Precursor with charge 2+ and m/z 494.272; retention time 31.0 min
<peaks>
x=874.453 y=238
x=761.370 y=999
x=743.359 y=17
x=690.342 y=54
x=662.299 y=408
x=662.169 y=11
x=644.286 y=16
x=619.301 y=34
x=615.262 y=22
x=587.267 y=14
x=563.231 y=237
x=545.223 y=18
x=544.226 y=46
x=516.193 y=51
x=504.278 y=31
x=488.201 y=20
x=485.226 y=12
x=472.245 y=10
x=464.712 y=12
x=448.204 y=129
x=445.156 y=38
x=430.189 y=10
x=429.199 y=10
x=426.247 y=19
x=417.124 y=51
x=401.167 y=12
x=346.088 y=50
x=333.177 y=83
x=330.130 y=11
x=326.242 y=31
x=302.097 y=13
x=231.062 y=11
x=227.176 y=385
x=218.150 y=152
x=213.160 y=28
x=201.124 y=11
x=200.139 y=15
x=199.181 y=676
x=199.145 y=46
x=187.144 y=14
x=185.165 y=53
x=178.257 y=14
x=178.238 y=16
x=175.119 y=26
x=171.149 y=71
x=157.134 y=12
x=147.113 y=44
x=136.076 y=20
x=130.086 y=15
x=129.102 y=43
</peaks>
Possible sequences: {"ILVVDDDAK": "low, 50%", "LLVVDDDAK": "low, 50%"}
Mass alone cannot separate the I and L versions.
Fragment assignments (first sequence): 129.102 -> y1-H2O+, 130.086 -> y1-NH3+, 147.113 -> y1+, 171.149 -> int VV-CO, 185.165 -> int LV-CO, 199.145 -> int VV, 199.181 -> a2+, 200.139 -> y2-H2O+, 201.124 -> y2-NH3+, 213.160 -> int LV, 218.150 -> y2+, 227.176 -> b2+, 231.062 -> int DD, 302.097 -> int DDA, 326.242 -> b3+, 330.130 -> int VDD, 333.177 -> y3+, 346.088 -> int DDD, 417.124 -> int DDDA, 429.199 -> int VVDD, 430.189 -> y4-H2O+, 445.156 -> int VDDD, 448.204 -> y4+, 545.223 -> y5-H2O+, 563.231 -> y5+, 644.286 -> y6-H2O+, 662.299 -> y6+, 743.359 -> y7-H2O+, 761.370 -> y7+, 874.453 -> y8+

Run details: Source organism: Moorella thermoacetica ATCC 39073. Sample conditions: strain: ATCC 39073. Digestion was done with trypsin. For these measurements the instrument was Orbitrap Fusion Lumos and fragmentation was done by HCD.